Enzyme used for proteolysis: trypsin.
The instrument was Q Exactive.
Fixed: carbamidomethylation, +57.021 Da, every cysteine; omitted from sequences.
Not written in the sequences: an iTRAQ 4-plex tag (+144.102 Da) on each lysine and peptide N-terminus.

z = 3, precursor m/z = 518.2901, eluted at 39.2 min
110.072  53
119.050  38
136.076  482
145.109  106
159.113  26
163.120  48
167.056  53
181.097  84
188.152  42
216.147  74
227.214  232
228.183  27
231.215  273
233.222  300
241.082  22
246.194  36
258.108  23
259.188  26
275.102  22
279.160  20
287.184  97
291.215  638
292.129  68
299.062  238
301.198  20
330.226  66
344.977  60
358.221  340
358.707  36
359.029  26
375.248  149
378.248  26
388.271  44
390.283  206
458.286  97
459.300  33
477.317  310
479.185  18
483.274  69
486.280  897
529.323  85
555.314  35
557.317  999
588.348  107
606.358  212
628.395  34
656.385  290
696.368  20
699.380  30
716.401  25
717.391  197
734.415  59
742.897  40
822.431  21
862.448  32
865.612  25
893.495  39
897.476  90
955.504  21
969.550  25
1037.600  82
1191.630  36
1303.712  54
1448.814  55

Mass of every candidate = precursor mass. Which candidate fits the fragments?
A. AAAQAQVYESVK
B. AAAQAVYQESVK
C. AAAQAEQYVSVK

Choose B, AAAQAVYQESVK. Number of matched b and y ions: 9 for A, 12 for B and 8 for C.

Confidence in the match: 0.99
Labelled peaks: y1 +K at 291.215, y2 +V at 390.283, y3 +S at 477.317, y4 +E at 606.358, y5 +Q at 734.415, y6 +Y at 897.476, b1 +A at 216.147, b2 +A at 287.184, b3 +A at 358.221, b4 +Q at 486.280, b5 +A at 557.317, b6 +V at 656.385, y3-H2O at 459.300, y4-H2O at 588.348, y5-H2O at 716.401, y5-NH3 at 717.391, y5-H2O 2+ at 358.707, a1 at 188.152, a2 at 259.188, a3 at 330.226, a4 at 458.286, a5 at 529.323, internal QE at 258.108, internal YQ at 292.129, imm Y at 136.076, whole tag at 145.109